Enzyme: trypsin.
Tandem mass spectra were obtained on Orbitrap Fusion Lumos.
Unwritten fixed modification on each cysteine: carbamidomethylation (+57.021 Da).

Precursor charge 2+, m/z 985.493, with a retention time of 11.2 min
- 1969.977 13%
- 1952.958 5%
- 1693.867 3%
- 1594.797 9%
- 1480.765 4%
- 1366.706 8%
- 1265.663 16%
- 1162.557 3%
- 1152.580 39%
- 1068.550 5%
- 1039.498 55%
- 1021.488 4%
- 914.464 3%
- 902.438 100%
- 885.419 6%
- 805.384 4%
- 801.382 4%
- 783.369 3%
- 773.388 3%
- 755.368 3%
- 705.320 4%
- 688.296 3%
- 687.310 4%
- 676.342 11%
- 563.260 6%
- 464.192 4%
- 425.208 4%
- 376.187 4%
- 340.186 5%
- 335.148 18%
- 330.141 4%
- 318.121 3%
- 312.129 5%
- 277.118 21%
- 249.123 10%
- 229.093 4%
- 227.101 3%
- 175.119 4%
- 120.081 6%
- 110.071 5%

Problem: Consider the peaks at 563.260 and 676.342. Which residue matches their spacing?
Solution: The gap comes to 113.082. The residue that fits is leucine or isoleucine (L/I), residue mass 113.084.

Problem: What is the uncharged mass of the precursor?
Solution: 1968.971 Da, found by subtracting 1.00728 from the m/z and multiplying the difference by 2.

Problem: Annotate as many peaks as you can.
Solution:
- y1, 175.12
- y2, 335.15
- y3, 464.19
- y4, 563.26
- y5, 676.34
- y6, 805.38
- y7, 902.44
- y8, 1039.50
- y9, 1152.58
- y10, 1265.66
- y11, 1366.71
- y12, 1480.77
- y13, 1594.80
- y14, 1693.87
- b2, 277.12
- b3, 376.19
- b6, 705.32
- b9, 1068.55
- y2-NH3, 318.12
- y7-NH3, 885.42
- y8-H2O, 1021.49
- b6-H2O, 687.31
- b6-NH3, 688.30
- b7-NH3, 801.38
- b8-NH3, 914.46
- a2, 249.12
- precursor, 1969.98
- internal PE, 227.10
- internal NN, 229.09
- internal NNT-H2O, 312.13
- internal NNT, 330.14
- internal PEI, 340.19
- imm(H), 110.07
- imm(F), 120.08

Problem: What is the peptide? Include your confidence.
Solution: {"FEVNNTILHPEIVECR": "almost certain, 99%"}

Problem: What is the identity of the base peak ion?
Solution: The peak at m/z 902.438 comes from y7, that is, the last 7 residues (PEIVECR), charge 1+.

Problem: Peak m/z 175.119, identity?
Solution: m/z 175.119 is due to y1, that is, the last residue (R), charge 1+.

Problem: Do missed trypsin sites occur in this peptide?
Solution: Missed sites: 0.